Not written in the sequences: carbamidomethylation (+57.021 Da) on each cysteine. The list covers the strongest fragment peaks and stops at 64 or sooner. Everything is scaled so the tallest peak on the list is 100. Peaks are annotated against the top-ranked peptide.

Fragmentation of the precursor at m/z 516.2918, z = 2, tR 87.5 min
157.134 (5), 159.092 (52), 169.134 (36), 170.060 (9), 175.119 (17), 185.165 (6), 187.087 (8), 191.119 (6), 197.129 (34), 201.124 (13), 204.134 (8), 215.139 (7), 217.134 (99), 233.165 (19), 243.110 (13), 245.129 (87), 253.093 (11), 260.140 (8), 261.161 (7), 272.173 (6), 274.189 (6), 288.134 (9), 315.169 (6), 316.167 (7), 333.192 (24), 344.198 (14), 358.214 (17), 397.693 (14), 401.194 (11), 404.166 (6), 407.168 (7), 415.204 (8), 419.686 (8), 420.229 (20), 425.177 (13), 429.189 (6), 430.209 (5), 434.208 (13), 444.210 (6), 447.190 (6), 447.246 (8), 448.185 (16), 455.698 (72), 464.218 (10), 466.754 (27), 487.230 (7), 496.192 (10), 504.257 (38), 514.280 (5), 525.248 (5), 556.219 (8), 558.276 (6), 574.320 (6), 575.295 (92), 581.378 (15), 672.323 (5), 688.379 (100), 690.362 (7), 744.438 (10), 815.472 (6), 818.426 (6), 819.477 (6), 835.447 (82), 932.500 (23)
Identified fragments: y2 (333.192), y4 (504.257), y5 (575.295), y6 (688.379), y7 (835.447), y8 (932.500), y8++ (466.754), b2 (197.129), b3 (344.198), y2-NH3 (316.167), y3-NH3 (430.209), y4-NH3 (487.230), y7-NH3 (818.426), a2 (169.134), PF-CO internal (217.134), FI-CO internal (233.165), AGN internal (243.110), PF internal (245.129), FI internal (261.161), PFI internal (358.214), AGNW internal (429.189), Imm-W (159.092)
Ranking:
  VPFIAGNWK - 0.99
Modifications: none; Theoretical neutral mass: 1030.5600 Da; Precursor mass error: +8.8 ppm; Share of listed intensity explained: 65%; Backbone bonds with an ion: 6 of 8; Precursor neutral mass: 1030.569 Da

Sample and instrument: Proteins were subjected to digestion with trypsin. Recorded on Q Exactive.